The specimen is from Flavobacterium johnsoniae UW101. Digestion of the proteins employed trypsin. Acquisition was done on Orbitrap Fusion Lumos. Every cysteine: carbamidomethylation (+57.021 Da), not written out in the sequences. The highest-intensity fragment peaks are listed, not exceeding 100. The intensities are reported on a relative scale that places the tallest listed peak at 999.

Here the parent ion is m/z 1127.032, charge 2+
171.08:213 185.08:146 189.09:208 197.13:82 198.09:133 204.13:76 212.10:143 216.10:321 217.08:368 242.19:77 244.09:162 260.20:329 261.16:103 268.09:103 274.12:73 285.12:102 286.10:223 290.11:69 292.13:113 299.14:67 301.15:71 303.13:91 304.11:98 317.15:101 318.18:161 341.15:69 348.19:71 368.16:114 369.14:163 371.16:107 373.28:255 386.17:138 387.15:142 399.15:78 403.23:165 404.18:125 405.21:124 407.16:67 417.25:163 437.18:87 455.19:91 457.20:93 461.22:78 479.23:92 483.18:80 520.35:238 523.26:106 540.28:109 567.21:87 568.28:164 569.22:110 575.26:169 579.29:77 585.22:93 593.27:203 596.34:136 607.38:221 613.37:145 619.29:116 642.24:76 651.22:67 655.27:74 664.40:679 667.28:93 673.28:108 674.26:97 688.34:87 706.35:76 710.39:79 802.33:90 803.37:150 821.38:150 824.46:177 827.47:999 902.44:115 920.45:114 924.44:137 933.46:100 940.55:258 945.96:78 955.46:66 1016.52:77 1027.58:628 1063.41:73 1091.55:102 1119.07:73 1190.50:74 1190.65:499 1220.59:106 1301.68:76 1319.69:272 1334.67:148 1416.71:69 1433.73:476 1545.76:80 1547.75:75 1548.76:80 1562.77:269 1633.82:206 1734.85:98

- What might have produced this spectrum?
  SESTNTAENEYSIYGSFIIK
ID confidence: 0.99

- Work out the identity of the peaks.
  189.09 [a2]; 198.09 [int(TN-H2O)]; 216.10 [int(TN)]; 217.08 [b2]; 242.19 [y2-H2O]; 244.09 [int(EN)]; 260.20 [y2]; 261.16 [int(FI)]; 274.12 [int(GSF-H2O)]; 285.12 [int(STN-H2O)]; 286.10 [b3-H2O]; 292.13 [int(GSF)]; 299.14 [int(TNT-H2O)]; 303.13 [int(STN)]; 304.11 [b3]; 317.15 [int(TNT)]; 348.19 [int(SFI)]; 373.28 [y3]; 387.15 [b4-H2O]; 404.18 [int(STNT)]; 405.21 [int(GSFI)]; 407.16 [int(NEY)]; 455.19 [int(YGSF)]; 520.35 [y4]; 607.38 [y5]; 664.40 [y6]; 673.28 [b7-H2O]; 674.26 [b7-NH3]; 802.33 [b8-H2O]; 827.47 [y7]; 940.55 [y8]; 1027.58 [y9]; 1063.41 [b10]; 1190.65 [y10]; 1301.68 [y11-H2O]; 1319.69 [y11]; 1416.71 [y12-NH3]; 1433.73 [y12]; 1545.76 [y13-NH3]; 1562.77 [y13]; 1633.82 [y14]; 1734.85 [y15]

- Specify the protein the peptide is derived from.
  Hypothetical lipoprotein (Fjoh_3698, A5FDJ8), residues 62 to 81.